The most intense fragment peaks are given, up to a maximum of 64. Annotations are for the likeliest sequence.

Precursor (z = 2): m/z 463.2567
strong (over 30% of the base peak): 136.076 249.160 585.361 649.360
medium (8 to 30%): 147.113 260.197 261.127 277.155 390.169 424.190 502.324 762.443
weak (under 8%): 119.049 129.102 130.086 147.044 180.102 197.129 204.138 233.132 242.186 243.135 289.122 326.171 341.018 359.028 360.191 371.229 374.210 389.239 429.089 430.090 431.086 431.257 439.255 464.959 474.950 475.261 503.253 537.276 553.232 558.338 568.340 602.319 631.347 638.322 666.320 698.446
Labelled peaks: 147.11 is y1 +K, 260.20 is y2 +I, 389.24 is y3 +E, 502.32 is y4 +L, 649.36 is y5 +M[+15.9949], 762.44 is y6 +I, 277.16 is b2 +YI, 424.19 is b3 +M[+15.9949], 537.28 is b4 +L, 666.32 is b5 +E, 129.10 is y1-H2O, 130.09 is y1-NH3, 242.19 is y2-H2O, 371.23 is y3-H2O, 585.36 is y5-CH4SO, 631.35 is y5-H2O, 698.45 is y6-CH4SO, 360.19 is b3-CH4SO, 602.32 is b5-CH4SO, 249.16 is a2, 638.32 is a5, 431.26 is precursor-CH4SO²⁺, 233.13 is int IM[+15.9949]-CO, 243.14 is int LE, 261.13 is int IM[+15.9949], 374.21 is int IM[+15.9949]L, 390.17 is int M[+15.9949]LE, 503.25 is int IM[+15.9949]LE, 136.08 is imm(Y)
Leading candidate: YIM[+15.9949]LEIK (confident, 99%)
Theoretical neutral mass: 924.4990 Da
Explained intensity: 92%
Cleavages seen: 6 of 6

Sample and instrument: Sample origin: Homo sapiens. Enzyme: trypsin. Fragmentation method: HCD.